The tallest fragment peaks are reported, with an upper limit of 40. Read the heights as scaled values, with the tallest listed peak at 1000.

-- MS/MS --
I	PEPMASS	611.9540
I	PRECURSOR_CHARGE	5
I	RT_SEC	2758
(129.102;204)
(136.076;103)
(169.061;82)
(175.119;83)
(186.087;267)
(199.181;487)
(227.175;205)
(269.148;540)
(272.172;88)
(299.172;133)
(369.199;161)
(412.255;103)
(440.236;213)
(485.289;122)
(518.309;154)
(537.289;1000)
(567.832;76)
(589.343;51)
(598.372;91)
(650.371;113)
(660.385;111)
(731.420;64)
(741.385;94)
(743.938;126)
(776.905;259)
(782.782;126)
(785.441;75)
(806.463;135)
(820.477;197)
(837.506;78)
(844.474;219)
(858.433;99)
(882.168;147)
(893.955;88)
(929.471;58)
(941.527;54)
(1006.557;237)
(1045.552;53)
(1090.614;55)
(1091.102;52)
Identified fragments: 175.119 (y1), 186.087 (GQ internal), 199.181 (a2), 227.175 (b2), 269.148 (y5^2), 299.172 (LGQ internal), 369.199 (y3), 412.255 (b4), 440.236 (y4), 485.289 (LKWG internal), 537.289 (y5), 567.832 (y10^2), 650.371 (y6), 743.938 (y14^2), 782.782 (y22^3), 785.441 (b15^2), 806.463 (y23^3), 820.477 (y8), 844.474 (y24^3), 882.168 (y25^3), 1006.557 (y9)
Proposed peptide: ILGQLNAGDLFRGLTPAALKWGILPAGHR, 0.99
PTMs: none; Chemical formula: C141H227N41O35; Share of listed intensity explained: 72%; Bonds covered: 14 of 28; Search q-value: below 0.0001; From protein: Methionine--tRNA ligase (Amuc_2103, B2UPN4); Species: Akkermansia muciniphila
Probable co-eluting peptide: KGADPESVGRLLEEAYAAAPFVR [z=4] - 518.309 (y4), 589.343 (y5), 660.385 (y6), 731.420 (y7)

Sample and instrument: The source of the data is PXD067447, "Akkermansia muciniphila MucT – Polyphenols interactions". The sample originates from Akkermansia muciniphila ATCC BAA-835. enzyme=trypsin. Fragment spectra were generated by HCD and measured on Orbitrap Exploris 480.